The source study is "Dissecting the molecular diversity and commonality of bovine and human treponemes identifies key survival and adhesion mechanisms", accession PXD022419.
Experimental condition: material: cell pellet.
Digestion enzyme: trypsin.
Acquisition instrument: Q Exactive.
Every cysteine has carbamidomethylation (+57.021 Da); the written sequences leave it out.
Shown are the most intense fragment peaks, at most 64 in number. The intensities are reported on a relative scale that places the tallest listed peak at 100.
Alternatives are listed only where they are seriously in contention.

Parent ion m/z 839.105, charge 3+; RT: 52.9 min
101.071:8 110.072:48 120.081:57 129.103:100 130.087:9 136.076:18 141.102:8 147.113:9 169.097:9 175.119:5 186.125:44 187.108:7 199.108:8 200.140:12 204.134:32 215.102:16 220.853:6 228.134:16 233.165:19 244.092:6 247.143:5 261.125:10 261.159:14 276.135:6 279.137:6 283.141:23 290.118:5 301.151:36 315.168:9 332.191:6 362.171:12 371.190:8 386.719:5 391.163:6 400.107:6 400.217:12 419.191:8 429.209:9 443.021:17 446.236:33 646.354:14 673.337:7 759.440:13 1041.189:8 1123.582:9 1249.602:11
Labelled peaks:
* 147.113 = y1 +K
* 204.134 = y2 +G
* 332.191 = y3 +Q
* 446.236 = y4 +N
* 646.354 = y6 +TV
* 759.440 = y7 +L
* 186.125 = b2 +GK
* 301.151 = b3 +D
* 400.217 = b4 +V
* 129.103 = y1-H2O
* 130.087 = y1-NH3
* 187.108 = y2-NH3
* 315.168 = y3-NH3
* 429.209 = y4-NH3
* 169.097 = b2-NH3
* 283.141 = b3-H2O
* 200.140 = internal-QV-CO
* 215.102 = internal-DV
* 228.134 = internal-QV
* 233.165 = internal-FI-CO
* 244.092 = internal-QD
* 247.143 = internal-VF
* 261.159 = internal-FI
* 276.135 = internal-FQ
* 362.171 = internal-DVF
* 391.163 = internal-FQD
* 101.071 = immonium Q
* 110.072 = immonium H
* 120.081 = immonium F
Putative peptide: GKDVFIFQDVENHQVLTVNQGK [0.90]
Monoisotopic mass: 2514.2867 Da
Bond coverage: 9 of 21
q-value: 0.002
Source protein: ribose-phosphate diphosphokinase (prs, A0A0B7GTB7)
Order not shown by the fragments: G1-K2, F5-V15, T17-V18